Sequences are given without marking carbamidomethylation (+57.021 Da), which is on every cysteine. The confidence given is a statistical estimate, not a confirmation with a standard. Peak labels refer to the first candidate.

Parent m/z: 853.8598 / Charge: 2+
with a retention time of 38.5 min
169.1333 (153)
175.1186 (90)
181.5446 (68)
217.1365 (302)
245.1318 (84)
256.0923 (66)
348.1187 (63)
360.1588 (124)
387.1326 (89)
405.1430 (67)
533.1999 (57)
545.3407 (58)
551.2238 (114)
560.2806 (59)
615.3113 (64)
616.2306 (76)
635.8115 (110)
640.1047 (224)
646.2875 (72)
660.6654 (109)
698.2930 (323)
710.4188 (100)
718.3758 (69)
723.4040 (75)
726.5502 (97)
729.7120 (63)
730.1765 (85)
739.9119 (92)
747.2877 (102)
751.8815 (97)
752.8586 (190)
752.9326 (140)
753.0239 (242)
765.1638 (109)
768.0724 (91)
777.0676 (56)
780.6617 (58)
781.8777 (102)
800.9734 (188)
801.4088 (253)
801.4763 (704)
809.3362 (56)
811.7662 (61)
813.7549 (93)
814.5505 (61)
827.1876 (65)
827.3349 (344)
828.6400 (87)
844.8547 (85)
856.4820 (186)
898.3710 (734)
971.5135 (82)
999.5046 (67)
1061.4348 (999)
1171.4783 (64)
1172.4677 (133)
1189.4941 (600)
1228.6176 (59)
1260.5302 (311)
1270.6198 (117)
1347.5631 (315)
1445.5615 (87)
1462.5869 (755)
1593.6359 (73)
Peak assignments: 175.12 = y1+ +R; 551.22 = y4+ +CES; 698.29 = y5+ +F; 827.33 = y6+ +E; 898.37 = y7+ +A; 1061.43 = y8+ +Y; 1189.49 = y9+ +Q; 1260.53 = y10+ +A; 1347.56 = y11+ +S; 1462.59 = y12+ +D; 1593.64 = y13+ +M; 245.13 = b2+ +IM; 360.16 = b3+ +D; 646.29 = b6+ +SAQ; 1445.56 = b12+; 1171.48 = y9-H2O+; 1172.47 = y9-NH3+; 217.14 = a2+; 844.85 = precursor-H2O++; 405.14 = int MDSA
Likeliest peptide: IMDSAQYAEFCESR
Assignment confidence: high
Monoisotopic mass: 1705.7076 Da; Matched intensity: 53%; Backbone bonds with an ion: 12 of 13; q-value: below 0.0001; From protein: Transcription initiation protein SPT3 homolog (SUPT3H, O75486); Organism: Homo sapiens

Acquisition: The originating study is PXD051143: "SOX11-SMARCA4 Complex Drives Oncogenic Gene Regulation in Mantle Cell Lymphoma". In terms of species, the sample is from Homo sapiens. Sample details: strain: JVM2; material: nuclear protein extract; genotype: BioID2-SOX11 fusion; treatment: doxycycline 0.1 ug/mL and biotin 50 uM; time: 24 h; extract: streptavidin pull-down of biotinylated proteins. Digest: trypsin. Acquisition: HCD on Orbitrap Fusion Lumos.